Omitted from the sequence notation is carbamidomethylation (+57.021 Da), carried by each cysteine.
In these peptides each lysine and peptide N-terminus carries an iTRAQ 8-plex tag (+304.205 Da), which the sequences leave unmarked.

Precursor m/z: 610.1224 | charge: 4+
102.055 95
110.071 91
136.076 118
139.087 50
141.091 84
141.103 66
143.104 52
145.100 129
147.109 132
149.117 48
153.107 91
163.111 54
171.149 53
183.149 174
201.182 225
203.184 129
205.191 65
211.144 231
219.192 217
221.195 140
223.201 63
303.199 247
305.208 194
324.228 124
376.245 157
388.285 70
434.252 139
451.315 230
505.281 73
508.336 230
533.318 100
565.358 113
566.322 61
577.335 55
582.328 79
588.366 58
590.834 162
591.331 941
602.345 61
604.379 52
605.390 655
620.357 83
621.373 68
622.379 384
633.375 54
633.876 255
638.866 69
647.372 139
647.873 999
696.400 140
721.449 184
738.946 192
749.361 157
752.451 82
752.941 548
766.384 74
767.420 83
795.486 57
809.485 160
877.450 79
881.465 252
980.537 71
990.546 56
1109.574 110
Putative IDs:
1. AEEDKIPLLVVGNK (prob. 99%)
Mods: only the fixed ones
Formula: C89[13C]21H189N26[15N]3O31
Theoretical neutral mass: 2436.4720 Da
Bonds covered: 11 of 13
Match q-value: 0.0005
Protein match: small monomeric GTPase (RALB, A0A8C2PJ72)
Residues: 266-279
Taxon: Capra hircus
Order taken from the database: E2-D4
Peak annotations: E immonium = 102.06; internal IPL = 324.23; b1 = 376.25; y1 = 451.32; y2 = 565.36; b5-18^2+ = 582.33; b5^2+ = 591.33; y3 = 622.38; b6-18^2+ = 638.87; b6^2+ = 647.87; b7^2+ = 696.40; y4 = 721.45; b4 = 749.36; b8^2+ = 752.94; b9^2+ = 809.49

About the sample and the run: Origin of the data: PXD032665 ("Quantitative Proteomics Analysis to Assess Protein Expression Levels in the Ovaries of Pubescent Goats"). Origin (species): Capra hircus. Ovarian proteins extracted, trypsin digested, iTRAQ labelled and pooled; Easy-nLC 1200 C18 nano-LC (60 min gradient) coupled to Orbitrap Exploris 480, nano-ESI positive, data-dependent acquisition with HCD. Conditions of this sample: strain: Anhui white goat; material: ovary; itraq mix: prepubertal and pubertal ovaries. For digestion, trypsin was used.